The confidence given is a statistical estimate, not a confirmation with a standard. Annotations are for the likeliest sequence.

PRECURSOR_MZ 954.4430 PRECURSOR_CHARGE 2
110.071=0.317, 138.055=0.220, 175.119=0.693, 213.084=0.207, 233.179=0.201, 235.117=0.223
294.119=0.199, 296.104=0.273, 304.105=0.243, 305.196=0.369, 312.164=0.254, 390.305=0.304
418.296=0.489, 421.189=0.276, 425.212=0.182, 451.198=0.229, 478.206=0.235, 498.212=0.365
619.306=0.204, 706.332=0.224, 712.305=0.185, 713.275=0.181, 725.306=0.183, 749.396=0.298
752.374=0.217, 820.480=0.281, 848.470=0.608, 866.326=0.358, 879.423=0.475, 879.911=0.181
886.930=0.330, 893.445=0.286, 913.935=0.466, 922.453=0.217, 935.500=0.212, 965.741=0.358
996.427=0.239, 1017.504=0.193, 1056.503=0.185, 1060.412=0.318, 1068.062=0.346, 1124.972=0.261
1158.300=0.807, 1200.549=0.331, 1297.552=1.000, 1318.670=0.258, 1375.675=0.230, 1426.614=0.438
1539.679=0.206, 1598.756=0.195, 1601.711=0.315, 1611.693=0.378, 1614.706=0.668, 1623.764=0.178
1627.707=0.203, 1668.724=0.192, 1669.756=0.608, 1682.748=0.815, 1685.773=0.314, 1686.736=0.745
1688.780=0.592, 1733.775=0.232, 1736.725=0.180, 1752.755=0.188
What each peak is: 175.119 [y(1)], 390.305 [a(1)], 418.296 [b(1)], 498.212 [y(3)], 749.396 [b(4)], 848.470 [b(5)], 935.500 [b(6)], 1060.412 [y(8)], 1297.552 [y(11)-CH4SO], 1733.775 [b(12)]
Likeliest peptide: (+304.21)-LESDVSAQM(+15.99)EYC(+57.02)R
Confidence: 99%
Mods: a TMTpro tag on the N-terminus, oxidation on M9 and carbamidomethylation on C12 | Elemental formula: C72[13C]7H127N19[15N]2O29S2 | Precursor mass error: -0.6 ppm | Measured neutral mass: 1906.871 Da

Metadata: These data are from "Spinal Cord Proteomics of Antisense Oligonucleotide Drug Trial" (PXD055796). Taxon: Homo sapiens. Recorded for this sample: run type: fraction series; material: spinal cord tissue; extract: high-pH reversed-phase peptide fraction; fraction: 49. Cleavage enzyme: trypsin. The measurements used Orbitrap Astral as the mass spectrometer and HCD for fragmentation.